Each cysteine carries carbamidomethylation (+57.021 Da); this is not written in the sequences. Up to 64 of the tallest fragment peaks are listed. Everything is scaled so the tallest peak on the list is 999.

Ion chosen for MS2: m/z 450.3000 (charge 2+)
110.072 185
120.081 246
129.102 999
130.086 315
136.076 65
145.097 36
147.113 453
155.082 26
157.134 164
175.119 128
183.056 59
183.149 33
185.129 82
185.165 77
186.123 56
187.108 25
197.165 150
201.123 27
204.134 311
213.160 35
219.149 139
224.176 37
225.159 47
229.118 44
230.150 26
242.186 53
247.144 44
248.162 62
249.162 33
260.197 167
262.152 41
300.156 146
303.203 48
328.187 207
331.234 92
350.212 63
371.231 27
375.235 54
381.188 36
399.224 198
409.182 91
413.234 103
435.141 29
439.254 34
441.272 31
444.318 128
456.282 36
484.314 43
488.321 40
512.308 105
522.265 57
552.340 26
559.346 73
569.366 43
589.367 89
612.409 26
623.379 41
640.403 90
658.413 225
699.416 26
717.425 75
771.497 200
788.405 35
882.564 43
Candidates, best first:
* KLVDLAIK (almost certain, 99%)
Formula: C42H78N10O11
Error: +0.3 ppm
Explained intensity: 55%
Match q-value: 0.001
Stretches of unproven order: none
Peak assignments:
m/z 129.102: y1-H2O
m/z 130.086: y1-NH3
m/z 147.113: y1
m/z 224.176: b2-H2O
m/z 225.159: b2-NH3
m/z 242.186: b2
m/z 260.197: y2
m/z 300.156: internal-DLA
m/z 328.187: internal-LVD
m/z 331.234: y3
m/z 399.224: internal-VDLA
m/z 439.254: b4-NH3
m/z 441.272: internal-LVDL
m/z 444.318: y4
m/z 456.282: b4
m/z 552.340: b5-NH3
m/z 559.346: y5
m/z 569.366: b5
m/z 612.409: a6
m/z 623.379: b6-NH3
m/z 640.403: b6
m/z 658.413: y6
m/z 771.497: y7

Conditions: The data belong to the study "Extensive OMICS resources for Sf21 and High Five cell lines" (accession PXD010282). Species listed for the study: Spodoptera frugiperda and Trichoplusia ni. Sample details: strain: Sf21; material: cells; extract: tryptic peptides, high pH reversed-phase prefractionated; method: MaxQuant Andromeda peak list, HCD FTMS. Digestion protease: trypsin. The peak lists were processed by MaxQuant, which moves fragments of known charge to their 1+ m/z.